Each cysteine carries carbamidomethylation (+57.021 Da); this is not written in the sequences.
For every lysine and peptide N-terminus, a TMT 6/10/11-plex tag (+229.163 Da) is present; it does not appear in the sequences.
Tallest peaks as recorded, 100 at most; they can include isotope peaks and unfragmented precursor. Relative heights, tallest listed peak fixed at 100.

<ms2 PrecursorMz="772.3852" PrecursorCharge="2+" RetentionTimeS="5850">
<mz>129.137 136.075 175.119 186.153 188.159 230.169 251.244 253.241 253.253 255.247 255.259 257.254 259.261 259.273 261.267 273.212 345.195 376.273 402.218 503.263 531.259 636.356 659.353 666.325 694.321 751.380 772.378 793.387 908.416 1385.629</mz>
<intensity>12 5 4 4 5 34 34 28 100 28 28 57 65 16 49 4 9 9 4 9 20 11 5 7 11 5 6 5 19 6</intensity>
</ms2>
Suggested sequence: DGEYVDMEK - very strong, 99%
Calculated monoisotopic mass: 1542.7642 Da
Precursor error: -5.4 ppm
Explained intensity: 27%
Backbone bonds with an ion: 7 of 8
Source protein: Dynein heavy chain, axonemal (MGAL_10B018576, A0A8B6FGA8)
Residues whose order the peaks leave open: M7-E8
Matched peaks: 129.14 is reporter ion, 136.08 is imm(Y), 230.17 is whole tag, 345.20 is b1, 376.27 is y1, 402.22 is b2, 503.26 is a3, 531.26 is b3, 636.36 is y3, 666.33 is a4, 694.32 is b4, 751.38 is y4, 793.39 is b5, 908.42 is b6

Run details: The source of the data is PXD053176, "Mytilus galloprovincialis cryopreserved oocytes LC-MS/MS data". Sample: Mytilus galloprovincialis. Sample details: material: oocytes; multiplexed conditions: seawater control, DMSO 1.5 M, ethylene glycol 1.5 M, each cryoprotectant with flash freezing or monitored slow freezing; fraction: 1. Enzyme used for proteolysis: trypsin. The instrument in this experiment was LTQ Orbitrap Elite.